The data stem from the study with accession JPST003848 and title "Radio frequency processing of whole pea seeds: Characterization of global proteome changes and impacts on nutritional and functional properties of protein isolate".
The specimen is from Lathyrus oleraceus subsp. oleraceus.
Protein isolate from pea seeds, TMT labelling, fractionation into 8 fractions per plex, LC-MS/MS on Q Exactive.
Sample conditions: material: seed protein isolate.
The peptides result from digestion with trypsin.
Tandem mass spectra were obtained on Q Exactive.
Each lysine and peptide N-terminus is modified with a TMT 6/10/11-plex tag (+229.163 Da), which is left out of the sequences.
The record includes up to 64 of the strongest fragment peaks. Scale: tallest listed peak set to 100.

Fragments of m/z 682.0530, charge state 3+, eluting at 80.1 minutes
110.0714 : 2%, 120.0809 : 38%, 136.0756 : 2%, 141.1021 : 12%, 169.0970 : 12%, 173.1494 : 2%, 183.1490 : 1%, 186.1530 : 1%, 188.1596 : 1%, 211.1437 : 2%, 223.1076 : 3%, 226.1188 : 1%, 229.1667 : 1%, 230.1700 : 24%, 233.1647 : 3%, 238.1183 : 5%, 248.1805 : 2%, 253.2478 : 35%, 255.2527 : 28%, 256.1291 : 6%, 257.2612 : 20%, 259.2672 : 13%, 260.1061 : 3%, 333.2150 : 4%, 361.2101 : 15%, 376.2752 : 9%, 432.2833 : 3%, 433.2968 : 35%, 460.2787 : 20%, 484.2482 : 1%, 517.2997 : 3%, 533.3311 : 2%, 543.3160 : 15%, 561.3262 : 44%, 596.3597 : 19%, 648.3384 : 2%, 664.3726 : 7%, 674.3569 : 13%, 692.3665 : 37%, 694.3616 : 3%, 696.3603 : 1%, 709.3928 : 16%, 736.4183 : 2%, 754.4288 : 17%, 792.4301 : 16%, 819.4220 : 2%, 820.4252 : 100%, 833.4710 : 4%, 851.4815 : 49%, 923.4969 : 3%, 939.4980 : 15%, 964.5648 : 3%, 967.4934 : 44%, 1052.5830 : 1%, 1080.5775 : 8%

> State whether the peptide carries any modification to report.
No.

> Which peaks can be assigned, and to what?
820.4252 b5
851.4815 y6
561.3262 b3
967.4934 b6
120.0809 immonium F
692.3665 b4
433.2968 y2
230.1700 intact tag
460.2787 b2
596.3597 y3
754.4288 y5
792.4301 a5
543.3160 b3-18
361.2101 b1
939.4980 a6
674.3569 b4-18
169.0970 internal PA
141.1021 internal PA-28
376.2752 y1
1080.5775 b7
664.3726 a4
256.1291 internal PAS
238.1183 internal PAS-18
333.2150 a1
833.4710 y6-18
964.5648 y7
432.2833 a2
260.1061 internal MQ
736.4183 y5-18
136.0756 immonium Y
533.3311 a3
211.1437 internal LP
1052.5830 a7
183.1490 internal LP-28

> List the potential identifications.
#1 MVTMQFILPASYGK, 0.99

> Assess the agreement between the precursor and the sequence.
Computed m/z 682.0507, giving +3.4 ppm error.

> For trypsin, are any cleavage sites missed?
No missed cleavages.